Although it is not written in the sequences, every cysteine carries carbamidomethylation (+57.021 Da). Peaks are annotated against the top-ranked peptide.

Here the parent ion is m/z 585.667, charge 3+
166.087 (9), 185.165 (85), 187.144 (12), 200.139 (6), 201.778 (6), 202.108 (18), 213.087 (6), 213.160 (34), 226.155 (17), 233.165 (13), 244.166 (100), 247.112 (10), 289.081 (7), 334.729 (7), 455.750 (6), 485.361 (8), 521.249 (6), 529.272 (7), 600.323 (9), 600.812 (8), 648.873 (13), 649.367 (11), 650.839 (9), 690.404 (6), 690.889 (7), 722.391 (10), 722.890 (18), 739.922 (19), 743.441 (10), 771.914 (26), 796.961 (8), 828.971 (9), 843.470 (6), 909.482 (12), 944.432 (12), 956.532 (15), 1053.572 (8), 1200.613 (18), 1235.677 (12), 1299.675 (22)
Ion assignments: 244.166 (y2) | 185.165 (a2) | 213.160 (b2) | 771.914 (y13++) | 1299.675 (b11) | 739.922 (y13-CH4SO++) | 226.155 (y2-H2O) | 648.873 (y11++) | 1235.677 (b11-CH4SO) | 722.391 (y12++) | 247.112 (VM[+15.9949] internal) | 529.272 (b9++)
Plausible peptides: {"VLVM[+15.9949]FGEHKIEIVPK": 0.90}
Chemical formula: C82H135N19O21S; From protein: Vitellogenin (RvY_01073-1, A0A1D1UL42); Position in protein: 1615-1629; Species: Ramazzottius varieornatus; Observed mass: 1753.979 Da; Stretches of unproven order: V1-L2, F5-K9, I10-E11, I12-V13, P14-K15

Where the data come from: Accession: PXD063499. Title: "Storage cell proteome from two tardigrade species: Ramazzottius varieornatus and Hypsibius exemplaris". Species in the dataset: Ramazzottius varieornatus and Hypsibius exemplaris. Sample details: material: storage cells; treatment: starved 48 h. Protease used: trypsin. The measurements used Orbitrap Exploris 480 as the mass spectrometer and HCD for fragmentation.